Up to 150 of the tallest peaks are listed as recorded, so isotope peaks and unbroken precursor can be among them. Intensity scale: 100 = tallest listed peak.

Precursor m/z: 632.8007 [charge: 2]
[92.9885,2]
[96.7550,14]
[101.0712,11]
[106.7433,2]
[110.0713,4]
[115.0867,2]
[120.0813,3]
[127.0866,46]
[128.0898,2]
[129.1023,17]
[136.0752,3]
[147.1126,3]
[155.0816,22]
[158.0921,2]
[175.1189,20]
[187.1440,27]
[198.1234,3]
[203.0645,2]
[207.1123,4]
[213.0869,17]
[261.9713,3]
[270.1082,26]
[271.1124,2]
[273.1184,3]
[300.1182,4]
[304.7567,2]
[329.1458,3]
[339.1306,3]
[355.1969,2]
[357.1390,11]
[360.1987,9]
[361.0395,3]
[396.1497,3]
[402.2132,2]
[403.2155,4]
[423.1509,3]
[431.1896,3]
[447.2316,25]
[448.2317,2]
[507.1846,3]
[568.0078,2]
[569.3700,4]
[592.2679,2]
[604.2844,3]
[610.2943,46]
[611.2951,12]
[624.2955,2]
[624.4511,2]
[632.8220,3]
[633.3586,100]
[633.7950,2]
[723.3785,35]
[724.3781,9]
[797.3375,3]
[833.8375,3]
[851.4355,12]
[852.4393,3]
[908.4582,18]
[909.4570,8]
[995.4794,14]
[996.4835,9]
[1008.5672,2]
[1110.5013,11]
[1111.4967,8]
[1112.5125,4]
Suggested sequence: GPDSGQIYSGQR (99%)
Formula: C52H81N17O20 | Intensity explained: 56% | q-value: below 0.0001 | Protein match: GOLD domain-containing protein (TRIADDRAFT_38242, B3S7R9) | Location: 67-78 | Neutral mass: 1263.587 Da | Order taken from the database: G10-Q11
Peak identities: {"175.1189": "y1", "360.1987": "y3", "447.2316": "y4", "610.2943": "y5", "723.3785": "y6", "851.4355": "y7", "908.4582": "y8", "604.2844": "y11++", "155.0816": "b2", "270.1082": "b3", "357.1390": "b4", "158.0921": "y1-NH3", "339.1306": "b4-H2O", "396.1497": "b5-H2O", "127.0866": "a2", "329.1458": "a4", "203.0645": "int(DS)", "213.0869": "int(PD)", "273.1184": "int(SGQ)", "300.1182": "int(PDS)", "101.0712": "Imm-Q", "136.0752": "Imm-Y", "128.0898": "a2 isotope", "271.1124": "b3 isotope", "448.2317": "y4 isotope", "611.2951": "y5 isotope", "724.3781": "y6 isotope", "852.4393": "y7 isotope", "909.4570": "y8 isotope"}

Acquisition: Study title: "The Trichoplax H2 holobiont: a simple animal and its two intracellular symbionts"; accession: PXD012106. The biological material was derived from Trichoplax sp. H2. Sample conditions: material: whole animals. Protein digestion was performed with trypsin. For these measurements the instrument was Q Exactive and fragmentation was done by HCD.